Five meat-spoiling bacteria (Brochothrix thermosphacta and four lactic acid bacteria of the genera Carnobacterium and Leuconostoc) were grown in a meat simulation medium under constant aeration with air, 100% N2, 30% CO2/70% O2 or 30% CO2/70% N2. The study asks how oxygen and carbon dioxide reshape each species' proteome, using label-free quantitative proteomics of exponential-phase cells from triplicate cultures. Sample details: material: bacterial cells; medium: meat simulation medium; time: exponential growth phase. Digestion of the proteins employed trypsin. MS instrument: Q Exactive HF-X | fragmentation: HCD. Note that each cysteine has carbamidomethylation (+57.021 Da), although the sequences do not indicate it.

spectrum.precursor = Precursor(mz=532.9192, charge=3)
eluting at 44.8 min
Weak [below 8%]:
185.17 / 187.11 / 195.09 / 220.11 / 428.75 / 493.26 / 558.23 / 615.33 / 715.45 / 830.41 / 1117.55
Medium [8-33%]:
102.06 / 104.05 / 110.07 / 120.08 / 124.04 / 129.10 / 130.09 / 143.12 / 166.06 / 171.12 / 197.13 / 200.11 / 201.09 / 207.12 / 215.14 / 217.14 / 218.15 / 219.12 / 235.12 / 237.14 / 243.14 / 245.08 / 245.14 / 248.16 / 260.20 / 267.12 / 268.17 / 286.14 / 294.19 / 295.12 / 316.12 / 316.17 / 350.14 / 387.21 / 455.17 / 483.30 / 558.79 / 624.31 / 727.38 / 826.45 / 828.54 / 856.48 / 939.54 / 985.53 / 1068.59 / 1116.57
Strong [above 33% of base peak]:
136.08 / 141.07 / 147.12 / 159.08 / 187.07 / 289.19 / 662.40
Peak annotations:
147.12 → y1
294.19 → y2
662.40 → y6
856.48 → y8
428.75 → y8++
985.53 → y9
493.26 → y9++
1116.57 → y10
558.79 → y10++
624.31 → y11++
187.07 → b2
350.14 → b3
129.10 → y1-H2O
130.09 → y1-NH3
159.08 → a2
455.17 → int(MEGH)
102.06 → imm. E
104.05 → imm. M
110.07 → imm. H
120.08 → imm. F
136.08 → imm. Y
Putative peptide: GEYMMEGHPSAIFK [0.99]
Mods: none | Molecular formula: C71H105N17O21S2 | Matched intensity: 45% | Bond coverage: 8 of 13 | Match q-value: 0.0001 | Protein match: Energizing coupling factor of ABC influx transporter (ATP-binding protein) (ecfA, A0A1D2KUQ9) | Protein positions: 218-231 | Species: Brochothrix thermosphacta | Precursor neutral mass: 1595.736 Da